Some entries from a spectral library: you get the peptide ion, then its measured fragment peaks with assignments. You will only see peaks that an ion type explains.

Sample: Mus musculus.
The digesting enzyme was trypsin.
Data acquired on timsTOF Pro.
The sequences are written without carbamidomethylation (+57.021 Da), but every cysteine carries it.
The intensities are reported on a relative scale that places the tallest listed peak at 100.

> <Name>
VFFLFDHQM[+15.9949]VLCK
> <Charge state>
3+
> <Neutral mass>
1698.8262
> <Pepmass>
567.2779
mass/charge | INTENSITY | ion
----- | ----- | -----
219.150 | 4 | a2
307.144 | 9 | y2
373.188 | 4 | int(VLC)
394.213 | 5 | b3
420.223 | 10 | y3
501.282 | 21 | y4-H2O
519.291 | 5 | y4
534.259 | 8 | y12^3
602.330 | 34 | y5-CH4SO
666.337 | 10 | y5
727.352 | 57 | y11^2
769.385 | 21 | b6
931.454 | 13 | y7
1046.493 | 25 | y8
1193.538 | 58 | y9
1306.630 | 76 | y10
1389.698 | 60 | y11-CH4SO
1582.735 | 7 | y12-H2O
1600.760 | 100 | y12
Conf.: strong, 90%

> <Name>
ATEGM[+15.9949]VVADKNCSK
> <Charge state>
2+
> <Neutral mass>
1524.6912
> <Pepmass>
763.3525
mass/charge | INTENSITY | ion
----- | ----- | -----
506.197 | 1 | b5
508.217 | 2 | y4
577.264 | 1 | a6
587.248 | 1 | b6-H2O
605.259 | 2 | b6
636.314 | 2 | y5
686.321 | 1 | b7-H2O
704.324 | 2 | b7
751.344 | 2 | y6
754.848 | 3 | p-NH3^2
822.380 | 7 | y7
921.449 | 6 | y8
1020.518 | 3 | y9
1224.576 | 6 | y11
1289.618 | 1 | y12-CH4SO
1353.599 | 5 | y12
1454.660 | 3 | y13
1525.698 | 100 | p
Conf.: very strong, 99%

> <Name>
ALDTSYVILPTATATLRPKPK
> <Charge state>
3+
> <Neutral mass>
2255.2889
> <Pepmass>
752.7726
mass/charge | INTENSITY | ion
----- | ----- | -----
263.140 | 1 | int(YV)
300.156 | 6 | b3
304.116 | 1 | int(DTS)
330.165 | 2 | int(LDT)
350.173 | 2 | int(SYV)
352.151 | 2 | int(TSY)
373.207 | 2 | a4
383.196 | 2 | b4-H2O
401.204 | 10 | b4
442.232 | 1 | int(PTATA)
451.216 | 3 | int(TSYV)
460.241 | 2 | a5
463.253 | 6 | int(SYVI)
467.178 | 2 | int(DTSY)
469.311 | 1 | y4
470.228 | 13 | b5-H2O
488.233 | 7 | b5
623.302 | 4 | a6
633.289 | 12 | b6-H2O
651.298 | 8 | b6
732.362 | 7 | b7-H2O
746.762 | 2 | p-H2O^3
750.365 | 16 | b7
839.545 | 3 | y7
845.445 | 3 | b8-H2O
863.451 | 7 | b8
910.580 | 4 | y8
928.553 | 2 | y17^2
970.064 | 1 | y18-H2O^2
976.537 | 2 | b9
979.080 | 1 | y18^2
1011.634 | 4 | y9
1082.666 | 2 | y10
1093.136 | 1 | y20^2
1183.719 | 2 | y11
1280.772 | 100 | y12
1393.869 | 70 | y13
1506.945 | 95 | y14
1587.989 | 3 | y15-H2O
1606.004 | 81 | y15
1751.062 | 1 | y16-H2O
1769.069 | 68 | y16
1856.099 | 55 | y17
1957.152 | 27 | y18
2054.175 | 5 | y19-H2O
2072.180 | 55 | y19
Conf.: very strong, 99%